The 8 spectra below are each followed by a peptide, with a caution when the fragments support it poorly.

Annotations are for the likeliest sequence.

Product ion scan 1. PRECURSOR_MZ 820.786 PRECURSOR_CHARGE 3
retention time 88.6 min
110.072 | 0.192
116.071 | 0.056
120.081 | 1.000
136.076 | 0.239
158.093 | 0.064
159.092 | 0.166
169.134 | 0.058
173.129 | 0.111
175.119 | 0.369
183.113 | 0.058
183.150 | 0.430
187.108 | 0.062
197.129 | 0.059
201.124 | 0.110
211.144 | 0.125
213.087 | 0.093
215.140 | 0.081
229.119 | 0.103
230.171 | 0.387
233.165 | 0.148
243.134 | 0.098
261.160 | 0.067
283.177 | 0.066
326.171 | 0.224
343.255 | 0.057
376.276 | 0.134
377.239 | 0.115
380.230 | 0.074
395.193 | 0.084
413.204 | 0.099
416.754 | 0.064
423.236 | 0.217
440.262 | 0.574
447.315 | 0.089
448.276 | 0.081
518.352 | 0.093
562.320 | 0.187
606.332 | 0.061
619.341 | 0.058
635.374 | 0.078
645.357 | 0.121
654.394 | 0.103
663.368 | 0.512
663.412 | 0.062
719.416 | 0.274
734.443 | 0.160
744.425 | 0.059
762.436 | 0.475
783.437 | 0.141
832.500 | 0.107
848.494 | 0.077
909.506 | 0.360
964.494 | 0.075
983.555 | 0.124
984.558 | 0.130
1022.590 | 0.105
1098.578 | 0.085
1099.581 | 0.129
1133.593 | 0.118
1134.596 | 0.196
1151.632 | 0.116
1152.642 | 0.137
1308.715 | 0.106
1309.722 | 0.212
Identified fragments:
y1	175.119
y4	440.262
y6	654.394
y7	783.437
y9	983.555
y10	1098.578
y11++	606.332
y12	1308.715
b1	377.239
b2	448.276
b3	562.320
b4	663.368
b5	762.436
b6	909.506
b7	1022.590
b8	1151.632
y1-NH3	158.093
y4-NH3	423.236
b4-H2O	645.357
b5-H2O	744.425
b8-NH3	1134.596
a4	635.374
a5	734.443
int. TV-CO	173.129
int. TV-H2O	183.113
int. PI-CO	183.150
int. TI-H2O	197.129
int. TV	201.124
int. PI	211.144
int. TI	215.140
int. ID	229.119
int. FL-CO	233.165
int. LE	243.134
int. FL	261.160
int. PID	326.171
int. PIDS	413.204
immonium F	120.081
tag ion	230.171
y9 isotope	984.558
y10 isotope	1099.581
b8 isotope	1152.642
y12 isotope	1309.722
First choice: [TMT6plex]-FANTVFLEPIDSIETIPPAR selected as M+1
How sure: confident
Modifications: a TMT 6/10/11-plex tag on the N-terminus; Formula: C111[13C]4H180N25[15N]O33; Monoisotopic mass: 2458.3311 Da; Protein match: Bromodomain-containing protein homolog (Br140, Q7JVP4); Location: 372-391; Protein's organism: Drosophila melanogaster; Observed mass: 2459.336 Da (M+1 peak)

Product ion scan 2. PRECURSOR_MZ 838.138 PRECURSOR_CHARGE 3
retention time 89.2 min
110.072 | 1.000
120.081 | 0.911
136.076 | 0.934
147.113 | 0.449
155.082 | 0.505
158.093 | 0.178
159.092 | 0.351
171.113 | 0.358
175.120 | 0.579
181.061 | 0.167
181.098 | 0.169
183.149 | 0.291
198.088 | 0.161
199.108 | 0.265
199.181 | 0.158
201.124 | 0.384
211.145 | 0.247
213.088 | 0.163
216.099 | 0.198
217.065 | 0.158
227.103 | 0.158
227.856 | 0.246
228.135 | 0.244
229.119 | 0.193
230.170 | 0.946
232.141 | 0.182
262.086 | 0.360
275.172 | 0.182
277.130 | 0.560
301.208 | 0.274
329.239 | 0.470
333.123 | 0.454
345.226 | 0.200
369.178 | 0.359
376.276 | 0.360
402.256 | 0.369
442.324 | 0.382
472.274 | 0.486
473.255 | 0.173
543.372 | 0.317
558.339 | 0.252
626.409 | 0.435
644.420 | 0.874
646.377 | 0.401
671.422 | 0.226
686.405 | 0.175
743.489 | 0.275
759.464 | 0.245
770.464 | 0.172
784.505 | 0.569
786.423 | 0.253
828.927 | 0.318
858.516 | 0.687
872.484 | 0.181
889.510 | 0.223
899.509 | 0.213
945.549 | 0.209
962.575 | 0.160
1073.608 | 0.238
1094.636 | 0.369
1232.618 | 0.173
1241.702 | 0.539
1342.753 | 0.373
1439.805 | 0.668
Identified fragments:
y1	175.120
y2	232.141
y3	345.226
y5	558.339
y6	671.422
y7	784.505
y11	1094.636
y12	1241.702
y13	1342.753
y14	1439.805
b1	329.239
b2	442.324
b3	543.372
b4	644.420
b5	743.489
b6	858.516
b7	945.549
b8	1073.608
y1-NH3	158.093
b4-H2O	626.409
immonium F	120.081
tag ion	230.170
First choice: [TMT6plex]-VITTVDSQPTFD[Dehydrated]GGVLINVLGR
How sure: likely
Observed mass: 2511.392 Da

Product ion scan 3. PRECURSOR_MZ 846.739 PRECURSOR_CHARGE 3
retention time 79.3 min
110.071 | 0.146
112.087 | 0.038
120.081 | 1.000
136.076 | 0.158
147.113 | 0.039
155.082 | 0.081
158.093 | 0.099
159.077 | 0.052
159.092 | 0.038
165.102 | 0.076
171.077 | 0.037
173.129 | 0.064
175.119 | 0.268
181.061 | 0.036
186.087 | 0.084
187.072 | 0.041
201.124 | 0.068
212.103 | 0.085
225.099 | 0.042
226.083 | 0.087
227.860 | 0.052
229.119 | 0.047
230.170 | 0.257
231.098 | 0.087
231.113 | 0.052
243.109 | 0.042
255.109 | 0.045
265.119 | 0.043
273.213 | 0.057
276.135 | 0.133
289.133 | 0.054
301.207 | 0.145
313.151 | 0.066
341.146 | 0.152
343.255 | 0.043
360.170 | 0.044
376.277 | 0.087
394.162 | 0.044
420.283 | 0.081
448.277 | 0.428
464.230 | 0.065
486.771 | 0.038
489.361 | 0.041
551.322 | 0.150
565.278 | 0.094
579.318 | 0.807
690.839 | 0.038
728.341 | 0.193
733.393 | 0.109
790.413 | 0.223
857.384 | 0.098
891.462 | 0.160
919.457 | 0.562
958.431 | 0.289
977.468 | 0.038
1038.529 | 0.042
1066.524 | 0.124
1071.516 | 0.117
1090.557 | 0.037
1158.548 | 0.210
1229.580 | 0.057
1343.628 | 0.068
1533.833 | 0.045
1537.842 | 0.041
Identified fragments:
y1	175.119
y4	464.230
y5	565.278
y6	728.341
y7	857.384
y8	958.431
y9	1071.516
y10	1158.548
y11	1229.580
y12	1343.628
b1	301.207
b2	448.277
b3	579.318
b5	733.393
b6	790.413
b7	919.457
b8	1066.524
y1-NH3	158.093
y2-NH3	289.133
y3-NH3	360.170
a1	273.213
a2	420.283
a3	551.322
a7	891.462
a8	1038.529
int. PG	155.082
int. AS	159.077
int. SI-CO	173.129
int. NA	186.087
int. GE	187.072
int. SI	201.124
int. PGG	212.103
int. TE	231.098
int. QN	243.109
int. YT	265.119
int. FQ	276.135
int. PGGE	341.146
int. TEY	394.162
immonium R-NH3	112.087
immonium F	120.081
immonium Y	136.076
tag ion	230.170
First choice: [TMT6plex]-AFMPGGEFQNASITEYTSAMR selected as M+1
How sure: confident
Modifications: a TMT 6/10/11-plex tag on the N-terminus; Formula: C108[13C]4H170N27[15N]O35S2; Monoisotopic mass: 2536.1929 Da; Observed mass: 2537.195 Da (M+1 peak)

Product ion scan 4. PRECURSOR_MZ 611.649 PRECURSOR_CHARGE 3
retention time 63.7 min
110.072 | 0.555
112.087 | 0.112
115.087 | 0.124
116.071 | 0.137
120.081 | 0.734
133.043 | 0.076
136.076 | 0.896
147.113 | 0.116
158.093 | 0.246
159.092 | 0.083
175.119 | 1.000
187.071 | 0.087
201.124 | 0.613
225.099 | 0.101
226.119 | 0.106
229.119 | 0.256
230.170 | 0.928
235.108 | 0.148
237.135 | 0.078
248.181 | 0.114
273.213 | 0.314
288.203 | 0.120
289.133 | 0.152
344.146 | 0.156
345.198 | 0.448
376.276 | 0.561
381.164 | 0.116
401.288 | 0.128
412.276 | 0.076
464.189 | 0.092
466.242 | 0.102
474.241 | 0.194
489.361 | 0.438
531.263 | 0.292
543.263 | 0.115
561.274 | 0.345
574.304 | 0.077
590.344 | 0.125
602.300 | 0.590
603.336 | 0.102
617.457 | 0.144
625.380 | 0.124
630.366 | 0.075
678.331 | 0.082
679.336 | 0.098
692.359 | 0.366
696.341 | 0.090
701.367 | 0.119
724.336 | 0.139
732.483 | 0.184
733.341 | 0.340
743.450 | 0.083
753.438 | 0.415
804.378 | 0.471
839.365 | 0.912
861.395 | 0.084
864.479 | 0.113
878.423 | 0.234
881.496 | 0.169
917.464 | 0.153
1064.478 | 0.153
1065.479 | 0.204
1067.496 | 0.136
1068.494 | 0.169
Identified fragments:
y1	175.119
y2	288.203
y3	401.288
y5	625.380
y7	753.438
y8	881.496
b1	345.198
b2	474.241
b3	561.274
b4	724.336
b5	839.365
y1-NH3	158.093
y8-NH3	864.479
b3-H2O	543.263
a4	696.341
immonium H	110.072
immonium R-NH3	112.087
immonium Y	136.076
tag ion	230.170
First choice: [TMT6plex]-N[Deamidated]ESYDIQGASHLLR
How sure: confident
Modifications: a TMT 6/10/11-plex tag on the N-terminus and deamidation on N1; Formula: C76[13C]4H126N21[15N]O27; Monoisotopic mass: 1831.9267 Da; Protein match: AT02348p (UQCR-C2, Q9VV75); Location: 65-78; Protein's organism: Drosophila melanogaster; Observed mass: 1831.925 Da

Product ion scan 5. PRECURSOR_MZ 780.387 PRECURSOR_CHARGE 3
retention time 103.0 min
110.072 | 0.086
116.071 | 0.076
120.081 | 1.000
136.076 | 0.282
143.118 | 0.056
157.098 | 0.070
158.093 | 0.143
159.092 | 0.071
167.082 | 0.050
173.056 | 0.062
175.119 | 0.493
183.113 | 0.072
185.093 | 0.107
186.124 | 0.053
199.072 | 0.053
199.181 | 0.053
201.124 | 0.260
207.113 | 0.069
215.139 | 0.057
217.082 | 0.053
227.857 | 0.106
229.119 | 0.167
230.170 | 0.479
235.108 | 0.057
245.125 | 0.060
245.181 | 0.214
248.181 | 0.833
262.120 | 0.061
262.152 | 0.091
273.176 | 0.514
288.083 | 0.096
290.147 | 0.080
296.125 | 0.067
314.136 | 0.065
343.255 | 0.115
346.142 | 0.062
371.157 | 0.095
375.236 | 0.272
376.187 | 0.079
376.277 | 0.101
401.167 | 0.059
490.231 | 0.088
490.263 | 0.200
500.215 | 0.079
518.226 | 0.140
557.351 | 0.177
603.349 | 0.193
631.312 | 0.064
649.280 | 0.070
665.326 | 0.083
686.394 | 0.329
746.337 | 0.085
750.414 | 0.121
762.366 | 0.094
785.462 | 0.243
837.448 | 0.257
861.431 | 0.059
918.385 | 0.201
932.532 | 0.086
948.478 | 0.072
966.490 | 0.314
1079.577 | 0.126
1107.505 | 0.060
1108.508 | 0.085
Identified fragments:
y1	175.119
y2	290.147
y5	649.280
y6	762.366
y7	861.431
y9	1107.505
b1	343.255
b3	557.351
b4	686.394
b5	785.462
b6	932.532
y1-NH3	158.093
int. MDV	346.142
int. EVF	376.187
int. EVFN	490.231
immonium F	120.081
tag ion	230.170
y9 isotope	1108.508
First choice: [TMT6plex]-LVDEVFNNAMDVLTEEDR selected as M+1
How sure: confident
Modifications: a TMT 6/10/11-plex tag on the N-terminus; Formula: C97[13C]4H161N24[15N]O36S; Monoisotopic mass: 2337.1361 Da; Protein match: RNA helicase (Mtr4, Q9Y134); Location: 435-452; Protein's organism: Drosophila melanogaster; Observed mass: 2338.139 Da (M+1 peak)

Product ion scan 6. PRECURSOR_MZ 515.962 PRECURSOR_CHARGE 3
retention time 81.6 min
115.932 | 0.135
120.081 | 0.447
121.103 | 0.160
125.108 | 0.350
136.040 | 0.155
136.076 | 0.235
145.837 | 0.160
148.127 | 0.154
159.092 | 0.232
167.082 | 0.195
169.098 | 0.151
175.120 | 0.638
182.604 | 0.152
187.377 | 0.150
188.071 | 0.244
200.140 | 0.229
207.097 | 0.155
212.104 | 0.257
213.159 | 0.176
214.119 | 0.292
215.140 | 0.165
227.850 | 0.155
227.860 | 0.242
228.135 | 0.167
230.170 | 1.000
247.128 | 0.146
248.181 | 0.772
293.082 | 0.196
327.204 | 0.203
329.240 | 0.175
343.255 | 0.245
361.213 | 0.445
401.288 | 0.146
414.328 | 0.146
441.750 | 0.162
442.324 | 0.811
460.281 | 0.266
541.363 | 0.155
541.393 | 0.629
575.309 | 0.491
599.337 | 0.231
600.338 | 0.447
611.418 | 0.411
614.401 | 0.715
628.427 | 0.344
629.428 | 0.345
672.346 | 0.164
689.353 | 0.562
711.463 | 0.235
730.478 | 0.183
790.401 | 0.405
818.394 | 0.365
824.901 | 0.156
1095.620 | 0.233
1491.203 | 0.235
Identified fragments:
y1	175.120
y3	401.288
y5	614.401
b1	361.213
b2	460.281
b3	575.309
b4	689.353
b5	818.394
a5	790.401
int. IVN	327.204
tag ion	230.170
First choice: [TMT6plex]-MVDNEIVNILR selected as M+1
How sure: confident
Modifications: a TMT 6/10/11-plex tag on the N-terminus; Formula: C64[13C]4H118N17[15N]O20S; Monoisotopic mass: 1543.8595 Da; Observed mass: 1544.864 Da (M+1 peak)

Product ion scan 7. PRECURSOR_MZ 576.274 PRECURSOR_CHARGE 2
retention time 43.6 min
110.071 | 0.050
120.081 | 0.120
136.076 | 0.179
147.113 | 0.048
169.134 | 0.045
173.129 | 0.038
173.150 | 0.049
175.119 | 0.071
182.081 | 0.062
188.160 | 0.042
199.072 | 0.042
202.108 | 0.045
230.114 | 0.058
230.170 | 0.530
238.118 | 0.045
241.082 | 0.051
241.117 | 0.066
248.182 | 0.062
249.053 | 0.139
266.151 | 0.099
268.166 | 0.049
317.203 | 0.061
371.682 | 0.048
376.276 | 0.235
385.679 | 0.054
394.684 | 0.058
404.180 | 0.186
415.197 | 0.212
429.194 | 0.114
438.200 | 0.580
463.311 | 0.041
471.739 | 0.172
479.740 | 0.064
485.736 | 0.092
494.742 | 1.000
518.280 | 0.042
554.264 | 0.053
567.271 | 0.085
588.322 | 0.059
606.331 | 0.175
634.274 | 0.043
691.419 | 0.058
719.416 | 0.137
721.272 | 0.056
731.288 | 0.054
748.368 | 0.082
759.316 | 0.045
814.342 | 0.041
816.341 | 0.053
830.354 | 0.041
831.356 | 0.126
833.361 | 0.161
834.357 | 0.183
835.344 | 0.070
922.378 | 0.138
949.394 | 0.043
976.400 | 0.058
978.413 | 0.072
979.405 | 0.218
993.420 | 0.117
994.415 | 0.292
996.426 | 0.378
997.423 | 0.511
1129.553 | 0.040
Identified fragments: none made
First choice: unknown
Observed mass: 1150.533 Da

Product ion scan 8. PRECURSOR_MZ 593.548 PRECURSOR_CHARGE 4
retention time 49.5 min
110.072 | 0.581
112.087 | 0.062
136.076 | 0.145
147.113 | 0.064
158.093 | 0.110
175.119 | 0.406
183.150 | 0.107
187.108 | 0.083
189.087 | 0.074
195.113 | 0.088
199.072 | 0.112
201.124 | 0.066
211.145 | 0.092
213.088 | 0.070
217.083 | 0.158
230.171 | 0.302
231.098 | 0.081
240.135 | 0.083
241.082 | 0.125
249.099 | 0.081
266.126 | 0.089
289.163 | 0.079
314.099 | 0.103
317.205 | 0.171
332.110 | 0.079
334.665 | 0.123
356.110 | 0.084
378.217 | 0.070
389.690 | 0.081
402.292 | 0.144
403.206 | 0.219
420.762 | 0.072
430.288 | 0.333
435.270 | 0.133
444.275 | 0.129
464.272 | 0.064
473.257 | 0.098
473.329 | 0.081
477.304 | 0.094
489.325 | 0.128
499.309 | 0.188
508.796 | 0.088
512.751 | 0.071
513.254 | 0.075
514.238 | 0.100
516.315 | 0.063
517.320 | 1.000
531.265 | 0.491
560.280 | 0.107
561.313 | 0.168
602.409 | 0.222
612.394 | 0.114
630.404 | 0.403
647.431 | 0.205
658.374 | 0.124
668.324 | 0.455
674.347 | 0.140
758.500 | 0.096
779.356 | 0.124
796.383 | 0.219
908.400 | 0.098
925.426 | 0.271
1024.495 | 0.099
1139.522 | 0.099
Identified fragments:
y1	175.119
y2	289.163
y3	403.206
y4	531.265
y5	668.324
y5++	334.665
y6	796.383
y7	925.426
y8	1024.495
y8++	512.751
y9	1139.522
b2	201.124
b5	758.500
b6++	444.275
b7++	508.796
b10++	674.347
y1-NH3	158.093
y4-H2O	513.254
y4-NH3	514.238
y6-NH3	779.356
y7-NH3	908.400
b6-H2O++	435.270
int. DT-CO	189.087
int. DT-H2O	199.072
int. DT	217.083
int. QH	266.126
int. DTD-H2O	314.099
int. DTD	332.110
immonium H	110.072
immonium R-NH3	112.087
tag ion	230.171
First choice: SISLK[TMT6plex]EEDTDVEQHQNNR
How sure: confident
Modifications: a TMT 6/10/11-plex tag on K5; Formula: C94[13C]4H160N29[15N]O38; Monoisotopic mass: 2370.1614 Da; Protein match: LD30155p (lost, Q9VN21); Location: 277-294; Protein's organism: Drosophila melanogaster; Observed mass: 2370.163 Da

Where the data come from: Taxonomy: Drosophila melanogaster. Conditions of this sample: extract: iPOND streptavidin pull-down of EdU-labelled nascent chromatin; multiplexed conditions: EdU pulse and thymidine chase replicates. Digestion was done with trypsin. The data were collected using HCD fragmentation.